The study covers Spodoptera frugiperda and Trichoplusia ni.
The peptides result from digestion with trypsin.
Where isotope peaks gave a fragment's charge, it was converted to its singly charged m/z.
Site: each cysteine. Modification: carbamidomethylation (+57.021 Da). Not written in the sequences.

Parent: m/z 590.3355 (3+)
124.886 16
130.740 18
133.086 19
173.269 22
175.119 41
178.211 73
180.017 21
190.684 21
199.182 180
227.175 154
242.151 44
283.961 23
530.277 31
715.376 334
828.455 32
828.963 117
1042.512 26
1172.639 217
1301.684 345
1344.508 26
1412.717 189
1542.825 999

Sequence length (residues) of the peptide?
Residue count: 15.

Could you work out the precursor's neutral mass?
(m/z − 1.00728) × 3 = 1767.985 Da.

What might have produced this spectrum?
LLLQELLSAVNERDR, 99%

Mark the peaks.
1542.825 (y13); 1301.684 (y11); 715.376 (y12++); 1172.639 (y10); 1412.717 (y12-NH3); 199.182 (a2); 227.175 (b2); 242.151 (int. LQ); 175.119 (y1); 828.455 (y14++); 530.277 (y9++)

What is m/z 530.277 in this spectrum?
m/z 530.277 represents y9++, namely the last 9 residues (LSAVNERDR), charge 2+.

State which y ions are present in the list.
y1, y9, y10, y11, y12, y13 and y14.

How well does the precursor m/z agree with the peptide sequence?
With a calculated m/z of 590.3354, the error comes to +0.2 ppm.